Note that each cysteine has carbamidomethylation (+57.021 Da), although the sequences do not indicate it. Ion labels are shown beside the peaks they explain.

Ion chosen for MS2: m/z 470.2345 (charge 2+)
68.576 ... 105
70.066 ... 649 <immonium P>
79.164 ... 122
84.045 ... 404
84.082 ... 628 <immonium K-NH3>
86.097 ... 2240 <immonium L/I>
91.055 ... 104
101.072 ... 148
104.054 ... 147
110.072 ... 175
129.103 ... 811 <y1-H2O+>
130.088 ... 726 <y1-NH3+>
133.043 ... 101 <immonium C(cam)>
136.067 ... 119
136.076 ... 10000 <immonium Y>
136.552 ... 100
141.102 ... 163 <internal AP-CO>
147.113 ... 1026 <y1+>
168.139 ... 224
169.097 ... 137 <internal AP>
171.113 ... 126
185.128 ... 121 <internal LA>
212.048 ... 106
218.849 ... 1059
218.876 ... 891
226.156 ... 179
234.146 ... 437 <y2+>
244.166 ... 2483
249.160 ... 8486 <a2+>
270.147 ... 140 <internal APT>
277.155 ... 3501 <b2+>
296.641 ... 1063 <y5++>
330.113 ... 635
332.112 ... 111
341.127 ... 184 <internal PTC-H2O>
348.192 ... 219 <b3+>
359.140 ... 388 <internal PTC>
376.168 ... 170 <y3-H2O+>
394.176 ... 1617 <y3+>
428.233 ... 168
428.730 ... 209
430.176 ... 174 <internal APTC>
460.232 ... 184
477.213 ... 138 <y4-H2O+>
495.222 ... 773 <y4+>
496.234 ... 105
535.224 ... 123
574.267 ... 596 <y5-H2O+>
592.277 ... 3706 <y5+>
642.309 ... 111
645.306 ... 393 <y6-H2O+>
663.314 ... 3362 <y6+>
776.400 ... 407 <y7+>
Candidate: YLAPTCSK
Reliability: 99%
Modifications: only the fixed ones
Molecular formula: C41H66N10O13S
Precursor mass error: +1.4 ppm
Explained intensity: 84%
Bonds covered: 7 of 7
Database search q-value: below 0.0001
Neutral mass: 938.454 Da

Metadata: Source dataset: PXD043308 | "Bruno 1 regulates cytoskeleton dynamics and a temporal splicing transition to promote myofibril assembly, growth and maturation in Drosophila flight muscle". The specimen is from Drosophila melanogaster. Sample conditions: material: flight muscle. Protease used: trypsin. The instrument was Q Exactive HF, and the fragmentation method was HCD.